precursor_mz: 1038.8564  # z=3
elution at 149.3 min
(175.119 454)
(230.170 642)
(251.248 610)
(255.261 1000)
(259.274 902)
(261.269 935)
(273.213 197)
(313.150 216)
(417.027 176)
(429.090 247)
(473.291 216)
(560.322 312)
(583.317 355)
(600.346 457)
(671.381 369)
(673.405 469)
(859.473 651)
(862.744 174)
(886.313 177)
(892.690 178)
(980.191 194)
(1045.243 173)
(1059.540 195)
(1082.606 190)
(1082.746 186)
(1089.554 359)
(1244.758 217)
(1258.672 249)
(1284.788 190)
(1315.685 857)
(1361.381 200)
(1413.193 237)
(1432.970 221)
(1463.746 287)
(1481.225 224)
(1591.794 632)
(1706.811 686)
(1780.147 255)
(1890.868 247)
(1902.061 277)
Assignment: [TMT6plex]-AATSLADTEYRDEFGSLSSNVAPTNLR (0.90)
Chemical formula: C130[13C]4H213N36[15N]O48
Theoretical neutral mass: 3113.5468 Da
Precursor error: +0.2 ppm
Matched intensity: 48%
Fragment ions: 175.12 (y1); 600.35 (y5); 671.38 (y6); 1258.67 (y12); 1315.69 (y13); 1591.79 (y15); 1706.81 (y16); 473.29 (b3); 560.32 (b4); 673.41 (b5); 859.47 (b7); 1089.55 (b9); 583.32 (y5-NH3); 273.21 (a1); 313.15 (PTN internal); 230.17 (cleaved tag)

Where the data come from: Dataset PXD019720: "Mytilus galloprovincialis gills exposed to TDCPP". Sample source (organism): Mytilus galloprovincialis. The sample: run type: fraction series; material: gills; mixed conditions: control, solvent control (acetone) and TDCPP 10 µg/L at 7 and 28 days; extract: high pH reversed-phase peptide fraction; fraction: fraction 4. The peptides result from digestion with trypsin. Instrument of acquisition: LTQ Orbitrap Elite.